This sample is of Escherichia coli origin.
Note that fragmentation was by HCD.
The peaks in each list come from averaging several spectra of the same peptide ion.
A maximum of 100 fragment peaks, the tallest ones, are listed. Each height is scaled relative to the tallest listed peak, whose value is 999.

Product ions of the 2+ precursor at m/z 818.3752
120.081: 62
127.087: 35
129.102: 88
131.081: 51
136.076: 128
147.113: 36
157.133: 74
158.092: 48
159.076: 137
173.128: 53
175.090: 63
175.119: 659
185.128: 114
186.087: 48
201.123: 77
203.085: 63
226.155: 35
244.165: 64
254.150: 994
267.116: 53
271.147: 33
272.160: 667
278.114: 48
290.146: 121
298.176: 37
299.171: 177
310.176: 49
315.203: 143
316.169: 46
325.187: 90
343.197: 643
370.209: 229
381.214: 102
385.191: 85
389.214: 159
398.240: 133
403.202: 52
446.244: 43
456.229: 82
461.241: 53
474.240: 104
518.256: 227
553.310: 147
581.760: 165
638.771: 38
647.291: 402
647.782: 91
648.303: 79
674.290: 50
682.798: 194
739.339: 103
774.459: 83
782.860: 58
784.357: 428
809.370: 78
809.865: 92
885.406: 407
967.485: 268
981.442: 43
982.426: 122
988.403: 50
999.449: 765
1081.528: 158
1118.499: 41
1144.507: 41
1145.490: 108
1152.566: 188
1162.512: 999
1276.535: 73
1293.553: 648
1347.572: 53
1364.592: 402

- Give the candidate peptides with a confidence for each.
  ASLAMYNTHEEVDR (99%)

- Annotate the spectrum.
  y1 = 175.119; y2 = 290.146; y3 = 389.214; y4 = 518.256; y6 = 784.357; y7 = 885.406; y8 = 999.449; y9 = 1162.512; y9^2+ = 581.760; y10 = 1293.553; y11 = 1364.592; y11^2+ = 682.798; y12^2+ = 739.339; y13^2+ = 782.860; b2 = 159.076; b3 = 272.160; b4 = 343.197; b5 = 474.240; b10 = 1118.499; y1-NH3 = 158.092; y8-H2O = 981.442; y8-NH3 = 982.426; y9-H2O = 1144.507; y9-NH3 = 1145.490; y10-NH3 = 1276.535; y10-NH3^2+ = 638.771; y11-NH3 = 1347.572; y11-NH3^2+ = 674.290; b3-H2O = 254.150; b4-H2O = 325.187; b5-H2O = 456.229; a2 = 131.081; a3 = 244.165; a4 = 315.203; a5 = 446.244; precursor-H2O^2+ = 809.370; precursor-NH3^2+ = 809.865; internal-LA-CO = 157.133; internal-SL-CO = 173.128; internal-AM-CO = 175.090; internal-LA = 185.128; internal-SL = 201.123; internal-AM = 203.085; internal-YN = 278.114; internal-LAM = 316.169; internal-SLAM = 403.202; Y immonium = 136.076